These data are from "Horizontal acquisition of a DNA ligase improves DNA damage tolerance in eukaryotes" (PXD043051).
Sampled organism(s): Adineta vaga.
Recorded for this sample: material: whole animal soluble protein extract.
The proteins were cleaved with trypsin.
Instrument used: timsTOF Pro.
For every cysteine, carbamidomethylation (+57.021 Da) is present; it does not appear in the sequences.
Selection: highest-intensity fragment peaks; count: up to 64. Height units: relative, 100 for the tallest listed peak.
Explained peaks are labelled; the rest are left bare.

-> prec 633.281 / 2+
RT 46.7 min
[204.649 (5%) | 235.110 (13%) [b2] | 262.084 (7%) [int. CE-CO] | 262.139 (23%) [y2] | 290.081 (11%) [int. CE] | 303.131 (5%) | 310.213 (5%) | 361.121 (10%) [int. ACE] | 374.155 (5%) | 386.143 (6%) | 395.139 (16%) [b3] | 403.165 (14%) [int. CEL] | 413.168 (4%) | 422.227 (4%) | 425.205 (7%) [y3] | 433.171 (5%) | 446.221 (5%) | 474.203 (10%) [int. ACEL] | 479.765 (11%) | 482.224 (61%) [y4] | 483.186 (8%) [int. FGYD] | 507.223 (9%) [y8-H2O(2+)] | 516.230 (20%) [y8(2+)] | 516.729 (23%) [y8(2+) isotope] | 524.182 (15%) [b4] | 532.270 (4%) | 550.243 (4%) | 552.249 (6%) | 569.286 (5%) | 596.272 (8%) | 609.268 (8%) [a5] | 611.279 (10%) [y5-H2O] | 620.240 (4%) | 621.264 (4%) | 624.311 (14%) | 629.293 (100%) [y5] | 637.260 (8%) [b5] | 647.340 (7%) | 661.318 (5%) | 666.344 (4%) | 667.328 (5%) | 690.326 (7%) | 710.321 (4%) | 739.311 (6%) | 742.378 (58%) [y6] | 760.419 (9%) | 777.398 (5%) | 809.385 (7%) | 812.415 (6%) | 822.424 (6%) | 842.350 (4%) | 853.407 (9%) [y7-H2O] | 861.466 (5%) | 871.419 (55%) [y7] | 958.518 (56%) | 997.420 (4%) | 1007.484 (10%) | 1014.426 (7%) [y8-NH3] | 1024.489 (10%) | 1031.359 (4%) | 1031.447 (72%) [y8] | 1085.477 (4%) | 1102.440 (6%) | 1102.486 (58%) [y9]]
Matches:
1) YACELFGYDK (very strong, 99%)
Modified residues: only the fixed ones | Molecular formula: C58H80N12O18S | Calculated monoisotopic mass: 1264.5434 Da | Share of listed intensity explained: 69% | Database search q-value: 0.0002